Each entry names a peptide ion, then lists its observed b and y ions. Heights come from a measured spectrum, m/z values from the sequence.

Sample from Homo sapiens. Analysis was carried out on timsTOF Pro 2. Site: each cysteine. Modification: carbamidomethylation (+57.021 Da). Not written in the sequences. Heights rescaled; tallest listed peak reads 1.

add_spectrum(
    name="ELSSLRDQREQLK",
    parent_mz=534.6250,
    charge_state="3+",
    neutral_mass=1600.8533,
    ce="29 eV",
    peak_list=[(801.458, 0.079, "y6"), (801.410, 0.454, "b7"), (736.913, 0.136, "y12^2"), (728.381, 0.277, "b12^2"), (680.371, 1.000, "y11^2"), (673.399, 0.111, "y5"), (671.839, 0.103, "b11^2"), (636.855, 0.350, "y10^2"), (607.810, 0.170, "b10^2"), (593.339, 0.239, "y9^2"), (543.289, 0.084, "b9^2"), (536.797, 0.222, "y8^2"), (517.298, 0.173, "y4"), (458.746, 0.156, "y7^2"), (401.233, 0.323, "y6^2")]
)

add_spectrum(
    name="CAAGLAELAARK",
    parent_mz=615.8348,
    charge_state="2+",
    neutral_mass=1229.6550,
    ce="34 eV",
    peak_list=[(1084.557, 0.130, "b11"), (1070.632, 0.197, "y11"), (999.595, 0.296, "y10"), (928.557, 0.362, "y9"), (871.536, 0.203, "y8"), (857.419, 0.132, "b9"), (758.452, 1.000, "y7"), (687.415, 0.292, "y6"), (673.297, 0.106, "b7"), (558.372, 0.368, "y5"), (544.255, 0.126, "b6"), (473.218, 0.211, "b5"), (445.288, 0.180, "y4"), (374.251, 0.234, "y3"), (360.134, 0.224, "b4"), (303.214, 0.292, "y2"), (303.112, 0.197, "b3"), (232.075, 0.190, "b2")]
)

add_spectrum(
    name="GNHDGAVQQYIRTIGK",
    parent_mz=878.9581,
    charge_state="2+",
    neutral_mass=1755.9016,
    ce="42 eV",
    peak_list=[(1333.759, 0.687, "y12"), (1106.632, 0.351, "y9"), (978.573, 0.470, "y8"), (907.402, 0.396, "b9"), (850.515, 0.604, "y7"), (779.343, 0.731, "b8"), (687.451, 0.403, "y6"), (651.284, 0.575, "b7"), (552.216, 1.000, "b6"), (424.158, 0.567, "b4"), (418.266, 0.843, "y4"), (317.218, 0.515, "y3"), (309.131, 0.940, "b3")]
)

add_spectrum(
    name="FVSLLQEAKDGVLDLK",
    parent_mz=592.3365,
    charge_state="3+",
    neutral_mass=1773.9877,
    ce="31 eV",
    peak_list=[(1328.742, 0.200, "y12"), (1215.658, 0.607, "y11"), (1087.599, 0.443, "y10"), (958.557, 0.636, "y9"), (887.520, 0.628, "y8"), (814.948, 0.679, "b15^2"), (814.467, 0.893, "y15^2"), (764.933, 1.000, "y14^2"), (721.417, 0.071, "y13^2"), (688.403, 0.322, "b6"), (664.875, 0.622, "y12^2"), (644.398, 0.543, "y6"), (608.333, 0.936, "y11^2"), (544.303, 0.136, "y10^2"), (488.308, 0.207, "y4"), (380.216, 0.571, "y7^2"), (375.224, 0.371, "y3"), (260.197, 0.721, "y2"), (247.144, 0.878, "b2")]
)

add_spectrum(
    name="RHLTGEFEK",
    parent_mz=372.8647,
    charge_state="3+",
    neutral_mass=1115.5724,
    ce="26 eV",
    peak_list=[(841.432, 0.126, "b7"), (823.420, 0.046, "y7"), (710.336, 0.948, "y6"), (694.363, 1.000, "b6"), (609.288, 0.870, "y5"), (565.320, 0.585, "b5"), (552.266, 0.319, "y4"), (508.299, 0.260, "b4"), (480.743, 0.231, "y8^2"), (423.224, 0.799, "y3"), (421.219, 0.046, "b7^2"), (407.251, 0.432, "b3"), (347.685, 0.348, "b6^2"), (294.167, 0.901, "b2"), (283.164, 0.285, "b5^2"), (276.155, 0.287, "y2"), (254.653, 0.092, "b4^2"), (204.129, 0.229, "b3^2")]
)

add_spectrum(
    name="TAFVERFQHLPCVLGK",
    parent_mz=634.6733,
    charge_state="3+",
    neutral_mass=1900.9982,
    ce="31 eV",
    peak_list=[(1116.558, 0.514, "b9"), (979.500, 0.567, "b8"), (923.513, 0.351, "y8"), (865.464, 0.574, "y14^2"), (851.441, 0.169, "b7"), (793.401, 0.554, "b13^2"), (791.930, 0.858, "y13^2"), (786.454, 0.521, "y7"), (742.396, 0.236, "y12^2"), (673.370, 0.764, "y6"), (615.325, 0.764, "b10^2"), (558.783, 0.507, "b9^2"), (462.260, 1.000, "y8^2"), (419.229, 0.432, "b4"), (320.160, 0.683, "b3")]
)

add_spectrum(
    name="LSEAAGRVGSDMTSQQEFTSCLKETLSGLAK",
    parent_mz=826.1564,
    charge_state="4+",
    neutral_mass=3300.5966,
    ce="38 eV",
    peak_list=[(1362.632, 0.561, "b14"), (1275.600, 0.480, "b13"), (1259.594, 0.610, "y23^2"), (1174.552, 0.732, "b12"), (1130.053, 0.902, "y20^2"), (1064.533, 0.862, "y19^2"), (1043.512, 0.528, "b11"), (1014.009, 0.521, "y18^2"), (970.493, 0.618, "y17^2"), (946.557, 0.260, "y9"), (906.464, 0.732, "y16^2"), (874.399, 0.992, "b17^2"), (841.453, 0.244, "b9"), (818.462, 0.455, "y8"), (777.913, 0.878, "y14^2"), (689.419, 0.488, "y7"), (638.304, 0.829, "b13^2"), (472.240, 0.480, "b5"), (421.230, 0.813, "b9^2"), (330.166, 0.073, "b3"), (201.123, 1.000, "b2")]
)